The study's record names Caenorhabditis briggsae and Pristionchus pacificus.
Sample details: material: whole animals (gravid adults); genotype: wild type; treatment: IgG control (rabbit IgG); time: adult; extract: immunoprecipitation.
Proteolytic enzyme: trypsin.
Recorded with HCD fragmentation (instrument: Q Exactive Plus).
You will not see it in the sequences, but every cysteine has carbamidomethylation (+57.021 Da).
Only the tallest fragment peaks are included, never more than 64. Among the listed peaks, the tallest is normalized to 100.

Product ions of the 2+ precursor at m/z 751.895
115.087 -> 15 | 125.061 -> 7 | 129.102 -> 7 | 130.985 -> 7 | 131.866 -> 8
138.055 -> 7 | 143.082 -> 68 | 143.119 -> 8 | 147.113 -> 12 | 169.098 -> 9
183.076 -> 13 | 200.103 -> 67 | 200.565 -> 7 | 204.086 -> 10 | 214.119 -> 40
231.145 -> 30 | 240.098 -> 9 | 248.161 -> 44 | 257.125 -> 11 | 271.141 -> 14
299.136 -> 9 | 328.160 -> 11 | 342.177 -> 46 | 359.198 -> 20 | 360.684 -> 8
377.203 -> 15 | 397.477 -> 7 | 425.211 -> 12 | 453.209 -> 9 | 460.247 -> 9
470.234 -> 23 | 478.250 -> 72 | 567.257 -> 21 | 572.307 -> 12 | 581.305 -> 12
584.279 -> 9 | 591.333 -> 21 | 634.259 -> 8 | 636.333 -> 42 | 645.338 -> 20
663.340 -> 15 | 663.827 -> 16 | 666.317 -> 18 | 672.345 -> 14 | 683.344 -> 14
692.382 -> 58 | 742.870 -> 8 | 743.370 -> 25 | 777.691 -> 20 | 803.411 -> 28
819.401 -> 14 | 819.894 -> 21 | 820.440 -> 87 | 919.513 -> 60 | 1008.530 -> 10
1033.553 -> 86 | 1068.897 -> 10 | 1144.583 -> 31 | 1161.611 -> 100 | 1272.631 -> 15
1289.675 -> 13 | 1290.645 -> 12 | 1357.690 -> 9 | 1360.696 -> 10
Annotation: 115.087 [a2], 129.102 [y1-H2O], 143.082 [b2], 147.113 [y1], 200.103 [internal AQ], 214.119 [b3], 248.161 [y2], 257.125 [internal QQ], 271.141 [internal AAQ], 328.160 [internal AQQ], 342.177 [b4], 377.203 [y3], 453.209 [b5-NH3], 470.234 [b5], 478.250 [y4], 567.257 [b6-NH3], 572.307 [y10-H2O++], 581.305 [y10++], 584.279 [b6], 591.333 [y5], 636.333 [y11-H2O++], 645.338 [y11++], 666.317 [b7-NH3], 672.345 [y12-NH3++], 683.344 [b7], 692.382 [y6], 803.411 [y7-NH3], 820.440 [y7], 919.513 [y8], 1033.553 [y9], 1144.583 [y10-NH3], 1161.611 [y10], 1272.631 [y11-NH3], 1289.675 [y11], 1360.696 [y12]
Proposed sequence: AAAQQNVQTITETK [99%]
Modified residues: none; Formula: C62H107N19O24; Calculated mass: 1501.7736 Da; Share of listed intensity explained: 76%; Backbone bonds with an ion: 12 of 13; Protein: Grl-16 (WBGene00277956, A0A2A6CEN8); Position in protein: 271-284